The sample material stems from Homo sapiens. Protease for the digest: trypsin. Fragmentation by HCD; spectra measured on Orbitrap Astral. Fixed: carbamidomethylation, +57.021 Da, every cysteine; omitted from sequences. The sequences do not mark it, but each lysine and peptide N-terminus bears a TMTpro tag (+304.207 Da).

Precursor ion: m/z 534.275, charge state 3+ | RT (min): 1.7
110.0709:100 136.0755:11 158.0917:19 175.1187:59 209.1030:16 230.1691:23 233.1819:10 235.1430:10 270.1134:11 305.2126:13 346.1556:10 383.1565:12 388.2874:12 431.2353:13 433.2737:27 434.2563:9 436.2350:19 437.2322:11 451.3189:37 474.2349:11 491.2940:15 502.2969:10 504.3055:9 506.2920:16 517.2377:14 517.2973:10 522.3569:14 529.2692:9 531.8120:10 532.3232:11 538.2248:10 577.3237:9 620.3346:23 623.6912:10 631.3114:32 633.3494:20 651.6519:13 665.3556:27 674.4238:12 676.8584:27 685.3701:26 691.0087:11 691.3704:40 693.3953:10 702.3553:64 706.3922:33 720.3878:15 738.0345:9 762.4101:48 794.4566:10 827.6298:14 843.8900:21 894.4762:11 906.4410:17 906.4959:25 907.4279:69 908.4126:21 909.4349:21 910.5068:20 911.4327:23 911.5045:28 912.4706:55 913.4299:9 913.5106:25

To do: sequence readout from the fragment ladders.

Precursor neutral mass is 1599.803 Da (m/z 534.275, charge state 3+).

y series, read from the C-terminus, starting from water plus a proton (19.018):
y1 175.1187: +156.1009 = R
y3 431.2353: +256.1166 = possibly Q + Q
y5 631.3114: +200.0761 = a gap, perhaps A + E
y6 702.3553: +71.0439 = A
MH+ minus the last y ion: 898.46 = a stretch of undetermined residues

Stepping through the b ions from the N-terminus, beginning from a proton (1.007):
b1 491.2940: +490.2867 = W with the terminal +304.21
b2 620.3346: +129.0406 = E
b3 691.3704: +71.0358 = A
b4 762.4101: +71.0397 = A

The complement of y 702.3553 lies 137.05 from b 762.4101: H

Putting the steps together: WEAAHA(200.0761 Da)(256.1166 Da)R. This is not a full sequence.

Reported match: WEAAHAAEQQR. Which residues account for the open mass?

AE accounts for the 200.0761 gap (calc. 200.080).
QQ accounts for the 256.1166 gap (calc. 256.117).
Calculated mass 1599.808 Da; observed 1599.803 Da.

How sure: 99%
What each peak is:
Imm-H: 110.07
y1-NH3: 158.09
y1: 175.12
intact tag: 305.21
y3: 431.24
b1: 491.29
b2: 620.33
y5: 631.31
b3: 691.37
y6: 702.36
b4: 762.41